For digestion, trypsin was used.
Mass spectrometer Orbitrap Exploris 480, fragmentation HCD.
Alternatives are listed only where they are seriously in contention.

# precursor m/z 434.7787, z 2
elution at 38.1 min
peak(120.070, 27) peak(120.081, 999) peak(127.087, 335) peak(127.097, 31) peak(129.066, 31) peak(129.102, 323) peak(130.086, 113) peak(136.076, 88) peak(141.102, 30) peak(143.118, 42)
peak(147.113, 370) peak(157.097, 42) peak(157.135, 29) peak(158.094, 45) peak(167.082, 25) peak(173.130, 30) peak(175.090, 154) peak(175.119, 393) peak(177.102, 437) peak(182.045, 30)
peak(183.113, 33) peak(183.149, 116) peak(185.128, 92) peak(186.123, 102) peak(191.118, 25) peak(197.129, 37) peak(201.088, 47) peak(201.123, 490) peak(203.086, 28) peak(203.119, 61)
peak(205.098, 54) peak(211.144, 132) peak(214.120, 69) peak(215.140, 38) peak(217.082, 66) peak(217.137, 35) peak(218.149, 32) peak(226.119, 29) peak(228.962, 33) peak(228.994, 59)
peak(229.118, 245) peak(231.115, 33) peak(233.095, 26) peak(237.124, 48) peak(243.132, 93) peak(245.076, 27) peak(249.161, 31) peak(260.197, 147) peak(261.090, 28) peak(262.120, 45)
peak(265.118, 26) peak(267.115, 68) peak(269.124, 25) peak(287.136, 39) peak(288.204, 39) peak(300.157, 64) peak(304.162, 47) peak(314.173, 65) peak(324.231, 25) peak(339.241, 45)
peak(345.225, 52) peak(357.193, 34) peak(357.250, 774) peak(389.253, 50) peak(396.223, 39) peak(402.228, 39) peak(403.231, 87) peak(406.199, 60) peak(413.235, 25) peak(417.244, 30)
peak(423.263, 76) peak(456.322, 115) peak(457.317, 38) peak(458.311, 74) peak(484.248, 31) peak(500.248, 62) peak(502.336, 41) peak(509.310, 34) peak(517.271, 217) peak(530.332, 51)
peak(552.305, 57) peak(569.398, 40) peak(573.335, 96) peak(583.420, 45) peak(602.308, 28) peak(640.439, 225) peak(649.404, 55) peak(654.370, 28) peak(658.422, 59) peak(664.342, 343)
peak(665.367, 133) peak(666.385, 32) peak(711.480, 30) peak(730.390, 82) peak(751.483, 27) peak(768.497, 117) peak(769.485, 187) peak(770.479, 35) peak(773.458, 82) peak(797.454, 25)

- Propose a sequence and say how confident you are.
  VEAIVPLK 99%

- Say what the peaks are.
  - y3, 357.25
- a2, 201.12
- y1, 147.11
- y1-H2O, 129.10
- b2, 229.12
- y6, 640.44
- y7, 769.49
- y2, 260.20
- y4, 456.32
- y1-NH3, 130.09
- int EAI, 314.17
- b3, 300.16
- y3-H2O, 339.24
- y5, 569.40
- y7-H2O, 751.48
- b4, 413.24

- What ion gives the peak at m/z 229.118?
  That's b2 at m/z 229.118, in other words the first 2 residues (VE), charge 1+.

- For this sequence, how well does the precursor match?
  Error -0.1 ppm vs. calculated m/z 434.7788.

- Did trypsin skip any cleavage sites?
  Missed sites: 0.

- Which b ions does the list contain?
  b2, b3 and b4.